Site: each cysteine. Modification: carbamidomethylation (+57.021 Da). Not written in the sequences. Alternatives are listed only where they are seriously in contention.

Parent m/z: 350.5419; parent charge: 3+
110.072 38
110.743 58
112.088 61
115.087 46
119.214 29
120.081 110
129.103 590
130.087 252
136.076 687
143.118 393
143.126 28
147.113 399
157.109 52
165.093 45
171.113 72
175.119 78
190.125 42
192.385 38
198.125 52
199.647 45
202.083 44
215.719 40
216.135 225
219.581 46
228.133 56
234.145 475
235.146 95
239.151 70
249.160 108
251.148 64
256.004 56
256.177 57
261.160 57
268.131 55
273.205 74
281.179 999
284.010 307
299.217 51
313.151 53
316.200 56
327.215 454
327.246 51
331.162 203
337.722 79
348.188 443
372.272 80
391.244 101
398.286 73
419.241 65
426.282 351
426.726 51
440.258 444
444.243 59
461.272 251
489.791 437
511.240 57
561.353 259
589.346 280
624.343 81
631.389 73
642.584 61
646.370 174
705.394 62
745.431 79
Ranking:
* [+42.0106]-KRVYLNSK (confident, 99%)
Modifications: acetylation on the N-terminus; Chemical formula: C47H80N14O13; Calculated mass: 1048.6029 Da; Matched intensity: 62%; Protein's organism: Homo sapiens; Residues whose order the peaks leave open: none
Interpreted peaks: 112.088: imm. R-NH3; 129.103: y(1)-H2O; 130.087: y(1)-NH3; 136.076: imm. Y; 143.118: a(1); 147.113: y(1); 171.113: b(1); 202.083: internal NS; 216.135: y(2)-H2O; 228.133: internal LN; 234.145: y(2); 256.177: internal RV; 299.217: a(2); 327.215: b(2); 331.162: y(3)-NH3; 348.188: y(3); 398.286: a(3); 419.241: internal RVY; 426.282: b(3); 440.258: y(7)^2; 444.243: y(4)-NH3; 461.272: y(4); 561.353: a(4); 589.346: b(4); 624.343: y(5); 705.394: y(6)-H2O

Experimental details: Material from Homo sapiens was analysed. Precursors were fragmented using HCD.